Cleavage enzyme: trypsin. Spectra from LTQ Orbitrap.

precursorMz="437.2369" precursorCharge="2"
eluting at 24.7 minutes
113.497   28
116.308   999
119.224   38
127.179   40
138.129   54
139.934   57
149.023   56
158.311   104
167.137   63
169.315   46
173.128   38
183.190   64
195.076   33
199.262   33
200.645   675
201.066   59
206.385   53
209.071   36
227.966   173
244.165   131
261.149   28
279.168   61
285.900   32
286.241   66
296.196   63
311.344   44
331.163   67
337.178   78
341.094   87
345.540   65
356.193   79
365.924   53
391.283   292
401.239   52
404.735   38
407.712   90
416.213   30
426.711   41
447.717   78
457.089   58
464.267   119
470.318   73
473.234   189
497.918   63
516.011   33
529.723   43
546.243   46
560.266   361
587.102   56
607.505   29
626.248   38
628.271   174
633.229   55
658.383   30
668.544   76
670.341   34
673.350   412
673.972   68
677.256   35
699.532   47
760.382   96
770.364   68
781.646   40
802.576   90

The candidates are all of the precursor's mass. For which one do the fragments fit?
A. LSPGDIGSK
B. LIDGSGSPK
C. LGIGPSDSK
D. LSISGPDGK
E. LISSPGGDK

D, sequence LSISGPDGK.

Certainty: firm, 99%
Matched peaks: y7 673.350; y6 560.266; y5 473.234; y8 760.382; y7 2+ 337.178; b3-H2O 296.196; b4 401.239; a2 173.128; b7 670.341; y4 416.213